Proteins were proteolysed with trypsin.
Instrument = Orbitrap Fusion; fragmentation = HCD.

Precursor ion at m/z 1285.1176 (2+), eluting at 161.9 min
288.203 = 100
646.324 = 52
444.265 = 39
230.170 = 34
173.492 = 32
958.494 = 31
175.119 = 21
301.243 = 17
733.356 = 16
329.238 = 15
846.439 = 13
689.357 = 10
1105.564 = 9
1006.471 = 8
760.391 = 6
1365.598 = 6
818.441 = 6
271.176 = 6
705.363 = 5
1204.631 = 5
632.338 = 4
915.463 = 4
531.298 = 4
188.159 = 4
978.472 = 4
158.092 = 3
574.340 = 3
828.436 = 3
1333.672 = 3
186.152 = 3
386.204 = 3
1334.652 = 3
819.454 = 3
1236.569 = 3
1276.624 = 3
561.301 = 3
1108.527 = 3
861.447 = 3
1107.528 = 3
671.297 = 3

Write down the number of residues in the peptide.
A total of 22 residues.

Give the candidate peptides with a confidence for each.
1) (tmt)-VDSDSLC(cam)TEEVFPTAGAGTDLR | 99%

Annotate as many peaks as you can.
y2: 288.203
b4: 646.324
b2: 444.265
tag ion: 230.170
y10: 958.494
y1: 175.119
a1: 301.243
b5: 733.356
b1: 329.238
b6: 846.439
y7: 689.357
y11: 1105.564
b7: 1006.471
y8: 760.391
b10: 1365.598
a6: 818.441
y2-NH3: 271.176
a5: 705.363
y12: 1204.631
y6: 632.338
b3: 531.298
a7: 978.472
y1-NH3: 158.092
b6-H2O: 828.436
y13: 1333.672
y3-NH3: 386.204
b9: 1236.569
y5: 561.301
b8 M+1: 1108.527
y9: 861.447
b8: 1107.528

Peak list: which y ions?
y1, y2, y5, y6, y7, y8, y9, y10, y11, y12 and y13.